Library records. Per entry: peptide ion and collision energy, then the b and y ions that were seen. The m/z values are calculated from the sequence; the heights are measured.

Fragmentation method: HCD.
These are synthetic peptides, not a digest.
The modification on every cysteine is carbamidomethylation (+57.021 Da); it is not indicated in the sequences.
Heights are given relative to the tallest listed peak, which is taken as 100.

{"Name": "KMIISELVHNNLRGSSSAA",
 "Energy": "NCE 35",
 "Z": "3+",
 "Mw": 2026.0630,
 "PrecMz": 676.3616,
 "Mz": [557.273,1113.540,976.481,771.387,827.929,884.471,373.227,260.143,862.438,161.092,949.991,1212.608,635.311,748.395,486.311,606.808,663.350,702.385,815.470,914.538,727.871,1325.692,526.302,933.996],
 "ab": [100,92,87,46,46,46,42,38,38,33,33,29,21,21,17,17,17,17,17,12,8,8,4,4],
 "assignment": ["y11^2","y11","y10","y15^2","y16^2","y17^2","b3","b2","y9","y2","y18^2","y12","y7","y8","b4","y12^2","y13^2","b6","b7","b8","y14^2","y13","b9^2","b17^2"]}

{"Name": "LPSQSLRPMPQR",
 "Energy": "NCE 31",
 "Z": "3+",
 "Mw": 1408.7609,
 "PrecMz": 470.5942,
 "Mz": [600.319,648.846,556.803,492.774,175.119,628.324,211.144,400.230,449.258],
 "ab": [100,99,22,11,7,7,3,2,2],
 "assignment": ["y10^2","y11^2","y9^2","y8^2","y1","y5","b2","y3","y7^2"]}

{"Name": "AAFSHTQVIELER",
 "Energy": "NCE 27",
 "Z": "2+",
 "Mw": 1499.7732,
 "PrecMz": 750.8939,
 "Mz": [987.547,679.857,562.807,606.323,886.499,659.372,1124.606,758.441,175.119,1211.638,546.288,514.241,615.289,417.246,715.375,842.416,743.347,290.150,955.500,1084.542,377.182,1326.669,304.162,1358.706,143.081,1197.626],
 "ab": [100,74,62,58,52,32,32,30,25,25,23,22,21,20,20,18,15,13,12,12,8,7,6,5,4,4],
 "assignment": ["y8","y11^2","y9^2","y10^2","y7","y5","y9","y6","y1","y10","y4","b5","b6","y3","y12^2","b8","b7","b3","b9","b10","b4","b12","y2","y11","b2","b11"]}